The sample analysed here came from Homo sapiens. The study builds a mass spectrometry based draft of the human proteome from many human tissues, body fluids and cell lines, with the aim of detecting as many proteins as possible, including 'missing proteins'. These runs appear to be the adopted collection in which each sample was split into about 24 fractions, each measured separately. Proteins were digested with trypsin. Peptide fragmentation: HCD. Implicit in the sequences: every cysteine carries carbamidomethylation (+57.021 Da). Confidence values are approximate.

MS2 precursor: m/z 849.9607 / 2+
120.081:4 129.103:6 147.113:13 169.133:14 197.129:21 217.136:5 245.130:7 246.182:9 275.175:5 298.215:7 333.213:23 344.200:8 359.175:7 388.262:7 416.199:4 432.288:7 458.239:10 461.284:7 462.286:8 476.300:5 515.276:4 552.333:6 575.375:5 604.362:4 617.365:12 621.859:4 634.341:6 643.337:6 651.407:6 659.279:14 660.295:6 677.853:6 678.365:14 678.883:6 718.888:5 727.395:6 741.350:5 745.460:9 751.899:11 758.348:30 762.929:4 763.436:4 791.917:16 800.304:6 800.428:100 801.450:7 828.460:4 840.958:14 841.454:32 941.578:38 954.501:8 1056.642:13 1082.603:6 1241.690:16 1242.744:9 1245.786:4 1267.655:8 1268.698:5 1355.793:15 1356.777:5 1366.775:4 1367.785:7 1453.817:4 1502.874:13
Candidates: {"VPFNGQDPVKGQVSVK": "99%"}
Molecular formula: C76H123N21O23
Mass error: -1.9 ppm
Intensity explained: 66%
Protein: Elafin (PI3, P19957)
Location: 39-54
Order not fixed by the main ion series: G5-D7, P8-V9, G11-Q12
Fragment annotation:
m/z 120.081: F immonium
m/z 129.103: y1-18
m/z 147.113: y1
m/z 169.133: a2
m/z 197.129: b2
m/z 217.136: int PF-28
m/z 245.130: int PF
m/z 246.182: y2
m/z 333.213: y3
m/z 344.200: b3
m/z 432.288: y4
m/z 458.239: b4
m/z 462.286: y9-18^2+
m/z 617.365: y6
m/z 659.279: int PFNGQD
m/z 678.365: y13^2+
m/z 745.460: y7
m/z 751.899: y14^2+
m/z 758.348: b7
m/z 791.917: y15-17^2+
m/z 800.428: y15^2+
m/z 840.958: precursor-18^2+
m/z 841.454: precursor-17^2+
m/z 941.578: y9
m/z 1241.690: y12
m/z 1267.655: b12